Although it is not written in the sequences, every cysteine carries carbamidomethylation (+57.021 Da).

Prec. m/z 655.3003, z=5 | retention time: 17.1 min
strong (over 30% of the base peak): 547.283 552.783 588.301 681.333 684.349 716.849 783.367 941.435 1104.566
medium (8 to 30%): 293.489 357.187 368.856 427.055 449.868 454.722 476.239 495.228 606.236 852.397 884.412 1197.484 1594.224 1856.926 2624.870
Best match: AERPAEETGPQEEEGETAGEAPVSHHAATER
Posterior probability: 0.90
Modifications: none
Cleavage: one end was not made by the enzyme
Order not fixed by the main ion series: A1-R3, P4-E7, P10-T17, G19-E20, P22-V23, S24-H25, A27-R31
Ion assignments:
- y5, 547.283
- y6, 684.349
- y8^2+, 454.722
- y10, 1104.566
- y10^2+, 552.783
- y10^3+, 368.856
- y11^2+, 588.301
- y13^2+, 681.333
- y14^2+, 716.849
- b3, 357.187
- b7, 783.367
- b8, 884.412
- b9, 941.435

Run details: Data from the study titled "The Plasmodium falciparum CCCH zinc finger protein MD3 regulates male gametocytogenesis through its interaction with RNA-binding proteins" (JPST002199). Conditions of this sample: organism: Plasmodium falciparum. The digestion used trypsin. Acquired with HCD fragmentation.